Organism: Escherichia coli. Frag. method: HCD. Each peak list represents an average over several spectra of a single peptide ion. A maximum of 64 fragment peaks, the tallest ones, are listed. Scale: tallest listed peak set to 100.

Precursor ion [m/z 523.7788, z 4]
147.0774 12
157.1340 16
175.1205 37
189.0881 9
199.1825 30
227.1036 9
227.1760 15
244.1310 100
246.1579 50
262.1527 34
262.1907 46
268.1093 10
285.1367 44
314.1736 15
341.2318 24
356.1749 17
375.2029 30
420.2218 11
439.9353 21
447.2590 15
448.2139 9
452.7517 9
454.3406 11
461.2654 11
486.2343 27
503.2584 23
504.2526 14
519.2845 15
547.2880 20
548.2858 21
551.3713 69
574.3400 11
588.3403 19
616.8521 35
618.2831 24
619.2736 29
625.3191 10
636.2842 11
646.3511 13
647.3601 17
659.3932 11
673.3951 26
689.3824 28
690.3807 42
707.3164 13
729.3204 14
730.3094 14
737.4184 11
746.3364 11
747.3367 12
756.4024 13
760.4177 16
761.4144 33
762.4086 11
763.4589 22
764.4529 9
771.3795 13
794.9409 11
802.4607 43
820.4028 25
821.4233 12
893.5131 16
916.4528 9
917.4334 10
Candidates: {"ALRPLPDKFHGLQDQ[+0.9840]EAR": "98%"}
PTMs: deamidation on Q15
Elemental formula: C92H146N28O28
Matched intensity: 38%
Peak assignments: 157.1340 is a2; 175.1205 is y1; 246.1579 is y2; 341.2318 is b3; 375.2029 is y3; 486.2343 is y4-H2O; 504.2526 is y4; 519.2845 is prec-H2O^4; 551.3713 is b5; 588.3403 is b10^2; 616.8521 is b11^2; 619.2736 is y5; 625.3191 is internal-PDKFH; 673.3951 is b12^2; 729.3204 is y6-H2O; 730.3094 is y6-NH3; 737.4184 is b13^2; 747.3367 is y6; 763.4589 is b7; 764.4529 is b7 iso1; 771.3795 is y13^2; 794.9409 is b14^2; 917.4334 is y8